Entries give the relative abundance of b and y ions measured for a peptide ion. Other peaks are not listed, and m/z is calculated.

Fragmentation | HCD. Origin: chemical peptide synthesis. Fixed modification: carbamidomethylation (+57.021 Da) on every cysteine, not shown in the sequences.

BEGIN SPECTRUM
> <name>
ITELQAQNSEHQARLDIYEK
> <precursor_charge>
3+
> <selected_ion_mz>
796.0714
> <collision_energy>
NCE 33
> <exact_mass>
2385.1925
Mass       I %        assignment
--------------------------------
147.113    26         y1
215.139    49         b2
276.155    8          y2
344.182    43         b3
439.219    25         y3
504.280    5          y8++
552.303    23         y4
626.302    8          b11++
636.838    7          y10++
667.330    6          y5
690.331    6          b12++
744.876    9          y12++
801.897    26         y13++
865.926    28         y14++
901.445    100        y15++
917.956    7          b16++
965.474    54         y16++
1022.016   36         y17++
1086.538   32         y18++
1137.062   28         y19++
1272.670   10         y10
END SPECTRUM

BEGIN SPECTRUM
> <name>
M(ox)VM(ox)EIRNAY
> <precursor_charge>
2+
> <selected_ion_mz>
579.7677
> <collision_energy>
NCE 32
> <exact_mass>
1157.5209
Mass       I %        assignment
--------------------------------
182.081    36         y1
247.111    38         b2
253.118    8          y2
367.161    2          y3
394.146    18         b3
396.691    3          b6++
453.712    18         b7++
456.716    5          y7++
489.231    7          b8++
506.250    20         y8++
523.189    10         b4
523.262    59         y4
636.346    70         y5
765.389    88         y6
792.374    4          b6
906.417    5          b7
912.424    100        y7
977.454    4          b8
1011.493   13         y8
END SPECTRUM

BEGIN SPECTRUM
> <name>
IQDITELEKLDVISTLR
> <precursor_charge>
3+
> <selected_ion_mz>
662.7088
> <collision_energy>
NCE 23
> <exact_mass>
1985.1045
Mass       I %        assignment
--------------------------------
175.119    2          y1
242.150    28         b2
288.203    1          y2
295.187    1          y5++
357.177    8          b3
389.251    1          y3
470.261    6          b4
476.283    9          y4
522.824    2          y9++
571.309    2          b5
589.367    10         y5
592.332    2          b10++
643.888    2          y11++
649.846    7          b11++
688.435    5          y6
699.380    8          b12++
700.351    1          b6
708.409    5          y12++
758.933    18         y13++
803.462    5          y7
813.435    1          b7
815.475    11         y14++
872.988    100        y15++
937.017    16         y16++
942.478    4          b8
END SPECTRUM

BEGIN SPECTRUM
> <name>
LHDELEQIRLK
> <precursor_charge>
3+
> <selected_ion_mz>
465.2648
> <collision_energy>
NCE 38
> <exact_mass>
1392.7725
Mass       I %        assignment
--------------------------------
147.113    15         y1
251.150    100        b2
260.197    12         y2
265.195    2          y4++
329.224    2          y5++
366.177    36         b3
416.298    50         y3
450.287    7          y7++
495.220    97         b4
529.382    70         y4
572.322    8          y9++
608.304    23         b5
640.852    11         y10++
657.441    83         y5
737.346    10         b6
786.483    56         y6
899.567    21         y7
1028.610   9          y8
1143.637   11         y9
END SPECTRUM

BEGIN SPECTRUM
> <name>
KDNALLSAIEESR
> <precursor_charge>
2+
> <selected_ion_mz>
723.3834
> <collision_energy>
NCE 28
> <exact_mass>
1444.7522
Mass       I %        assignment
--------------------------------
175.119    13         y1
244.129    17         b2
262.151    34         y2
358.172    6          b3
391.194    10         y3
429.209    21         b4
520.236    15         y4
542.293    36         b5
633.320    17         y5
655.377    40         b6
704.357    26         y6
742.409    9          b7
791.389    100        y7
813.446    9          b8
904.473    89         y8
926.531    10         b9
1017.557   44         y9
1055.573   5          b10
1088.595   11         y10
1184.616   12         b11
1202.638   19         y11
1317.664   26         y12
END SPECTRUM

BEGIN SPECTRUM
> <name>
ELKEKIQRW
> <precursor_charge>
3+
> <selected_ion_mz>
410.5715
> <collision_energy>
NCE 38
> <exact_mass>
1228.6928
Mass       I %        assignment
--------------------------------
205.097    11         y1
243.134    1          b2
361.198    19         y2
365.722    7          y5++
371.229    7          b3
430.243    2          y6++
489.257    100        y3
494.290    13         y7++
513.309    3          b8++
602.341    66         y4
730.436    36         y5
859.478    35         y6
987.573    1          y7
END SPECTRUM